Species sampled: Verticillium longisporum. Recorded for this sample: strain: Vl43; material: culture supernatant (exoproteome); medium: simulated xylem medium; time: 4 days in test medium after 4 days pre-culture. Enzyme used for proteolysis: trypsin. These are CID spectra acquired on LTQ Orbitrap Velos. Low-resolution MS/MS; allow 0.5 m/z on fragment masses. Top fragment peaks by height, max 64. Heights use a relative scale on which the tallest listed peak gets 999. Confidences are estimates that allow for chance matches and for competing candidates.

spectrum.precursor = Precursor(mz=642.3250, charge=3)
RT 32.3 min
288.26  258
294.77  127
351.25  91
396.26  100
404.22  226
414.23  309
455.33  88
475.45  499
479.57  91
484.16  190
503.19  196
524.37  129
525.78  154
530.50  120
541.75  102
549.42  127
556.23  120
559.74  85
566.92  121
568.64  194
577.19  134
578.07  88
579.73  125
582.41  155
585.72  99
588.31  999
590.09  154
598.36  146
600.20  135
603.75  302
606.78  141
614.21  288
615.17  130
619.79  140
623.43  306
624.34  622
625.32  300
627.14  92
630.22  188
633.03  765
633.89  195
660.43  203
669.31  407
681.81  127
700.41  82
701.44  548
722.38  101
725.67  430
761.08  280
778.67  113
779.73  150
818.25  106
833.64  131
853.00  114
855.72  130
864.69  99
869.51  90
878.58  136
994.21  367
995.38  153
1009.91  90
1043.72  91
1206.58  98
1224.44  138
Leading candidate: VLQTTETSNSYIIANDR, probability 0.90
Modifications: none
Calculated monoisotopic mass: 1923.9538 Da
Precursor mass error: -0.3 ppm
Intensity explained: 30%
Backbone bonds with an ion: 5 of 16
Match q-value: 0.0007
Measured neutral mass: 1923.953 Da
Peptide ends: one end was not made by the enzyme
Residues whose order the peaks leave open: V1-T7, S8-Y11, N15-R17
Interpreted peaks: {"404.22": "y3", "475.45": "y4", "588.31": "y5", "294.77": "y5++", "701.44": "y6", "351.25": "y6++", "577.19": "y10++", "1224.44": "b11", "669.31": "b12++", "725.67": "b13++", "603.75": "b11-H2O++"}